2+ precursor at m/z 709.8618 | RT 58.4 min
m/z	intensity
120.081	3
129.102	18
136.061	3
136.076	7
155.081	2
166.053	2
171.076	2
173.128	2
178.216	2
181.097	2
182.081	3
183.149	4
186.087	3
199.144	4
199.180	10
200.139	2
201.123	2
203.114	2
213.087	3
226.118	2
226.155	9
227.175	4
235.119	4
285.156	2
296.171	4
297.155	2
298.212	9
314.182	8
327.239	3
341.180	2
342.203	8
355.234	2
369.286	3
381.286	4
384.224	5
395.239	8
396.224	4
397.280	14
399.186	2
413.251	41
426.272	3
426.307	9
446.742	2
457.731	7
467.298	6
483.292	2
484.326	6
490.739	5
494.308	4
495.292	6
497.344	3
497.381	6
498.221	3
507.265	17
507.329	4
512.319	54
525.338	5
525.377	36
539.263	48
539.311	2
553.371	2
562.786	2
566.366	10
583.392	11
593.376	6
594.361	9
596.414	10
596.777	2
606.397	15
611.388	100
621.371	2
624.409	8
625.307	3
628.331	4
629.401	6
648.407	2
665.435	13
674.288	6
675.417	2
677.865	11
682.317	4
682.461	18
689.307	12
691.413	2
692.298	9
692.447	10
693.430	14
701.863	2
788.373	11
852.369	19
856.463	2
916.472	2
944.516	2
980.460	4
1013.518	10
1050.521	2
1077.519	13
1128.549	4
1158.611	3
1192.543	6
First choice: LLDPKYGM(+15.99)FRY
Est. probability: 0.99
Mods: oxidation on M8; Intensity explained: 25%; Backbone bonds with an ion: 6 of 10; Protein's organism: Homo sapiens
Assignments:
imm F	120.081
imm Y	136.076
y1	182.081
a2	199.180
b2	227.175
b3	342.203
y7^2	490.739
y8-CH4SO^2	507.265
y8^2	539.263
y9^2	596.777
y5-CH4SO	625.307
parent-CH4SO^2	677.865
y5	689.307
y6-CH4SO	788.373
y6	852.369
y7-CH4SO	916.472
y7	980.460
y8-CH4SO	1013.518
y8	1077.519
y9-CH4SO	1128.549
y9	1192.543

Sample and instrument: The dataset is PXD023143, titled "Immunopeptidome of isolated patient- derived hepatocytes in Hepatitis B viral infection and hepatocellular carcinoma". Derived from Homo sapiens. Sample details: extract: HLA-I bound peptides (immunoprecipitation). Protease: none. Acquisition details: instrument Orbitrap Fusion Lumos, fragmentation HCD.